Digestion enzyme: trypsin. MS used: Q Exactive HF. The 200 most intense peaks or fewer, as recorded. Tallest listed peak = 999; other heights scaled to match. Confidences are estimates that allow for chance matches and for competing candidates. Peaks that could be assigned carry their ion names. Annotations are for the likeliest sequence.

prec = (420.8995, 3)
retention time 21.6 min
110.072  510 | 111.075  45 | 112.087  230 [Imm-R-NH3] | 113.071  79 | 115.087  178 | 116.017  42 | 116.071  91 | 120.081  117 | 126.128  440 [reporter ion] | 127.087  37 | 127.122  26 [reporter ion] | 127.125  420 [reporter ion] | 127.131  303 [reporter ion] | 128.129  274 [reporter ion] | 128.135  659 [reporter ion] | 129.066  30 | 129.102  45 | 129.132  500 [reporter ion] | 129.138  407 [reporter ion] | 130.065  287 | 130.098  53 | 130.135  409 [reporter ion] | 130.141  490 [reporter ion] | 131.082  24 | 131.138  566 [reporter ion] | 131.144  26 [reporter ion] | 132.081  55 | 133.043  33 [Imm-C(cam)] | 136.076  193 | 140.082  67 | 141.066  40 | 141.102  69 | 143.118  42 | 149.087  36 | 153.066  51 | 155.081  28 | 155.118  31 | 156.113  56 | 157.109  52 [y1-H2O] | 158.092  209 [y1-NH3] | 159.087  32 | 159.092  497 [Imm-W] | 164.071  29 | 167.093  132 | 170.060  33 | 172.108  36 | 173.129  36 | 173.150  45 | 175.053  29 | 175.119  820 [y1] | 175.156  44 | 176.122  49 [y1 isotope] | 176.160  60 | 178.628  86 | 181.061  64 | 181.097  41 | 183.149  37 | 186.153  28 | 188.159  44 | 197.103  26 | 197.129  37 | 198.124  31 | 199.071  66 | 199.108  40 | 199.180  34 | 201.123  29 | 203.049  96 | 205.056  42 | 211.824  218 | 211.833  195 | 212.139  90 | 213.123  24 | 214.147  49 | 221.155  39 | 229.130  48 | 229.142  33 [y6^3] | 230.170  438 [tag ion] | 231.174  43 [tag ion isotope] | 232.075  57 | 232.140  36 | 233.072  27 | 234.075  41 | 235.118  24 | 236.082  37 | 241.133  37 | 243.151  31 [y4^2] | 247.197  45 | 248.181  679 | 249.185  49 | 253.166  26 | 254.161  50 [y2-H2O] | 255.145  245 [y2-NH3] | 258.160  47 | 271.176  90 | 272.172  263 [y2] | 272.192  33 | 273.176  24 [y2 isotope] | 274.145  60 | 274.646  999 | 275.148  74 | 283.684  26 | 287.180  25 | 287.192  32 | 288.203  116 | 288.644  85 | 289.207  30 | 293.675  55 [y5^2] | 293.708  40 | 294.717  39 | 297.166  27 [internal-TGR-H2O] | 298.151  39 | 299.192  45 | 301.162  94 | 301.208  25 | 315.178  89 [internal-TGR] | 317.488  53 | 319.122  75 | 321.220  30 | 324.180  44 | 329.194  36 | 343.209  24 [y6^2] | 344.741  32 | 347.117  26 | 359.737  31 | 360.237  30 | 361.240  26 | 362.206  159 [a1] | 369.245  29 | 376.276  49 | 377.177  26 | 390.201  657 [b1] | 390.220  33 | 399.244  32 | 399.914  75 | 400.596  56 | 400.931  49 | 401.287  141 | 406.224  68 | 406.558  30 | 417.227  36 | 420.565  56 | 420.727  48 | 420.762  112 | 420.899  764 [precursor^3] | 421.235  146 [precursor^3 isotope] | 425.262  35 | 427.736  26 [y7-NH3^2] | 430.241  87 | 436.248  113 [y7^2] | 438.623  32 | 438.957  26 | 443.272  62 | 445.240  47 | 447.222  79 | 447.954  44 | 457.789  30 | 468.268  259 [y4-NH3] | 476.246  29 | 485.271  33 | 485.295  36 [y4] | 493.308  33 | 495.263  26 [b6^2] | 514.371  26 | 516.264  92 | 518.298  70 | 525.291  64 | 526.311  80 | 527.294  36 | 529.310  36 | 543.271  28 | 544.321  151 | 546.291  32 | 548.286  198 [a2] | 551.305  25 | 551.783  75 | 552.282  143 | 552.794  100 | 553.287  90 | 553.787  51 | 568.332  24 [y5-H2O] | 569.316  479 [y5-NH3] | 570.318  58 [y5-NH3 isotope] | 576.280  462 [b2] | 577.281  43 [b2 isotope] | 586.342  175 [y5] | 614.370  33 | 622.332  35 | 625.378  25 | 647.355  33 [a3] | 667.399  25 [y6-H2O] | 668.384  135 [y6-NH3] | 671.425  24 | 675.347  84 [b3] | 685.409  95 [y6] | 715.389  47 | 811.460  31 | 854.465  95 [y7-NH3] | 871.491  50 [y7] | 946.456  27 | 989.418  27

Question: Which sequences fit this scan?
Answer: (tmt)-C(cam)WVTGRPR (99%)